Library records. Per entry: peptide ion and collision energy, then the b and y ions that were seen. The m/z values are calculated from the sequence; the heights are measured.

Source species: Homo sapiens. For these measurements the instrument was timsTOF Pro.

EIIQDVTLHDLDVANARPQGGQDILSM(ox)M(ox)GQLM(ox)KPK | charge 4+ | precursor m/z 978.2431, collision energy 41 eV
243.134 35 b2+
244.166 96 y2+
356.218 72 b3+
372.261 20 y3+
409.234 59 y7++
482.751 44 y8++
484.277 54 b4+
519.296 42 y4+
556.269 35 y9++
599.304 48 b5+
599.785 100 y10++
632.380 52 y5+
639.340 55 b11++
656.327 40 y11++
696.854 39 b12++
698.372 33 b6+
712.869 79 y12++
746.388 45 b13++
760.439 20 y6+
770.383 20 y13++
781.907 53 b14++
799.420 32 b7+
817.460 30 y7+
874.447 18 b16++
912.504 30 b8+
955.463 43 y17++
964.495 23 y8+
1003.989 33 y18++
1049.563 43 b9+
1065.053 16 b19++
1082.040 41 y19++
1111.531 30 y9+
1117.558 8 y20++
1122.074 45 b21++
1164.589 35 b10+
1186.104 37 b22++
1198.563 38 y10+
1243.617 21 b23++
1259.632 45 y23++
1300.159 53 b24++
1311.647 40 y11+
1317.146 18 y24++
1356.701 20 b25++
1392.701 17 b12+
1400.217 7 b26++
1424.731 8 y12+
1431.201 9 y26++
1491.769 7 b13+
1696.335 39 b31++

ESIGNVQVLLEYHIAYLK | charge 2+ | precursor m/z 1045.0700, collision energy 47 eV
423.260 100 y3+
494.297 92 y4+
501.230 100 b5+
600.299 98 b6+
607.381 82 y5+
728.357 57 b7+
744.440 88 y6+
827.426 88 b8+
907.504 34 y7+
940.510 35 b9+
1036.546 60 y8+
1149.630 15 y9+
1182.636 68 b11+
1262.714 49 y10+
1361.783 40 y11+
1489.841 85 y12+
1588.910 35 y13+

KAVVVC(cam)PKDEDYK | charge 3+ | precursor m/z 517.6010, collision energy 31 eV
299.208 63 b3+
310.176 94 y2+
398.276 77 b4+
425.203 26 y3+
447.714 38 y7++
497.345 56 b5+
499.279 30 b9++
527.729 40 y8++
554.246 48 y4+
563.800 22 b10++
577.263 31 y9++
626.798 38 y10++
657.375 25 b6+
669.273 61 y5+
676.332 43 y11++
711.850 52 y12++
797.368 25 y6+
894.420 100 y7+
1054.451 24 y8+
1153.519 34 y9+
1252.588 17 y10+

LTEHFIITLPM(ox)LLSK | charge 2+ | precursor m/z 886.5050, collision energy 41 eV
460.313 60 y4+
481.241 100 b4+
628.309 73 b5+
704.401 93 y6+
741.393 59 b6+
817.485 24 y7+
854.477 70 b7+
918.533 30 y8+
955.525 53 b8+
1031.617 42 y9+
1068.609 62 b9+
1144.701 70 y10+
1291.769 75 y11+

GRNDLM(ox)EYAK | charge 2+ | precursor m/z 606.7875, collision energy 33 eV
218.150 40 y2+
381.213 37 y3+
443.200 60 b4+
556.284 48 b5+
657.291 36 y5+
703.319 58 b6+
770.375 15 y6+
832.362 100 b7+
885.402 41 y7+
995.425 49 b8+
999.445 36 y8+
1066.462 17 b9+